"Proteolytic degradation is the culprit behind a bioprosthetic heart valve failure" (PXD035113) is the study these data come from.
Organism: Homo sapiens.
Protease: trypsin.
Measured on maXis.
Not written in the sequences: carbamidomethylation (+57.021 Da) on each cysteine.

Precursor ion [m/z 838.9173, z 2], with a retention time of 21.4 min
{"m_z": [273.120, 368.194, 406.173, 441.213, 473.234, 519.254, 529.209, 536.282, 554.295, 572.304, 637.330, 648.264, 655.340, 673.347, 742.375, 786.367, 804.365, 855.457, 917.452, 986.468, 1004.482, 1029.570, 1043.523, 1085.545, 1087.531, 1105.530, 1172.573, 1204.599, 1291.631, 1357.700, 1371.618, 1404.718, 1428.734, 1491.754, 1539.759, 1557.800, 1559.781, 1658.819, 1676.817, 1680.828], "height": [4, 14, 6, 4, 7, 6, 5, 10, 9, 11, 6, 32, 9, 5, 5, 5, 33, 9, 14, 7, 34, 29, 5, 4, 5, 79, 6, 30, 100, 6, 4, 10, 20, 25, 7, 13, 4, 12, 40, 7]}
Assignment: GQSISVTSIRPCAAET
Conf.: 99%
Modified residues: only the fixed ones
Formula: C68H117N21O26S
Calculated monoisotopic mass: 1675.8199 Da
Error: +0.1 ppm
Cleavages seen: 11 of 15
Source protein: Complement component C7 (C7, P10643)
Protein's organism: Homo sapiens
Precursor neutral mass: 1675.820 Da
Residues the ladder does not order: G1-Q2, P11-A13, E15-T16
Identified fragments: y6 = 648.264, y7 = 804.365, y8 = 917.452, y9 = 1004.482, y10 = 1105.530, y11 = 1204.599, y12 = 1291.631, y13 = 1404.718, y14 = 1491.754, b3 = 273.120, b5 = 473.234, b6 = 572.304, b7 = 673.347, b10 = 1029.570, b13 = 1357.700, b14 = 1428.734, y7-18 = 786.367, y9-18 = 986.468, y10-18 = 1087.531, b4-18 = 368.194, b6-18 = 554.295, b7-18 = 655.340, b8-18 = 742.375, b9-18 = 855.457, b15-18 = 1539.759, p = 1676.817, int. PCAAE = 529.209